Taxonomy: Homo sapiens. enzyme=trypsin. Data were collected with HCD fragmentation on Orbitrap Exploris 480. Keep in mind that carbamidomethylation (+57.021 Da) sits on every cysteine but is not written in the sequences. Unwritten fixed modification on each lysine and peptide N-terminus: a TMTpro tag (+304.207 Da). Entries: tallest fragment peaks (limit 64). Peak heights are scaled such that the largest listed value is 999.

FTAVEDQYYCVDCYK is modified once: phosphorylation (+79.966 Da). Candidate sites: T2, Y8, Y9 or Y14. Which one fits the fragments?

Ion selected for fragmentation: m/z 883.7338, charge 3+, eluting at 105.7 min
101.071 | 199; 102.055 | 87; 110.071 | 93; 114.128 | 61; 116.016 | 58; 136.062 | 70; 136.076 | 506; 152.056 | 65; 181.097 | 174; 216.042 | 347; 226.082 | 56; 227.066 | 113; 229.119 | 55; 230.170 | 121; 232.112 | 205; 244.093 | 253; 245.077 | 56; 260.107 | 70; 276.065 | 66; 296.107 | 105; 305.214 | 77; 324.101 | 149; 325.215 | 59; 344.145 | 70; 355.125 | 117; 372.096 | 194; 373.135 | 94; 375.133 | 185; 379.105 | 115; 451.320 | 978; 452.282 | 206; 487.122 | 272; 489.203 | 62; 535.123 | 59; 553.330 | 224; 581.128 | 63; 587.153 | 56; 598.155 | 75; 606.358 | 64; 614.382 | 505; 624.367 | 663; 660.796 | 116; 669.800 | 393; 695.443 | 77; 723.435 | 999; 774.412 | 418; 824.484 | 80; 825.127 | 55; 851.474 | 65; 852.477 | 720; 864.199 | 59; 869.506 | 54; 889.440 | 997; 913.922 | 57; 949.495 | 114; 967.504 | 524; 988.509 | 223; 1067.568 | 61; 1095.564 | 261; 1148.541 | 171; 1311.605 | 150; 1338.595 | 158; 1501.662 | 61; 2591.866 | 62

On the basis of y7 at 1311.605 and b8 at 1338.595, the site that fits is Y8, not Y9. What is seen for b3 at 624.367, b4 at 723.435 and b5 at 852.477 fits Y8 and does not fit T2. Putting the modification on Y8 matches y2 at 614.382, y3 at 774.412 and y4 at 889.440; putting it on Y14 does not. So it is Y8: FTAVEDQY(+79.97)YCVDCYK.

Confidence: 99%
Annotation:
- b4, 723.435
- y4, 889.440
- y1, 451.320
- b5, 852.477
- b3, 624.367
- b6, 967.504
- immonium Y, 136.076
- y2, 614.382
- y3, 774.412
- immonium Y(ph), 216.042
- internal DQY(+79.97), 487.122
- b7, 1095.564
- internal DQ, 244.093
- b2, 553.330
- y5, 988.509
- b1, 452.282
- internal CV-CO, 232.112
- immonium Q, 101.071
- internal QY(+79.97), 372.096
- internal CVD, 375.133
- y6, 1148.541
- b8, 1338.595
- y7, 1311.605
- internal YC, 324.101
- internal EDQ-H2O, 355.125
- b6-H2O, 949.495
- internal ED-H2O, 227.066
- internal YC-CO, 296.107
- internal EDQ, 373.135
- immonium E, 102.055
- a5, 824.484
- whole tag, 305.214
- a4, 695.443
- internal CV, 260.107
- internal VED, 344.145
- internal DC, 276.065
- b3-H2O, 606.358
- b9, 1501.662
- a7, 1067.568
- internal ED, 245.077
- internal VE, 229.119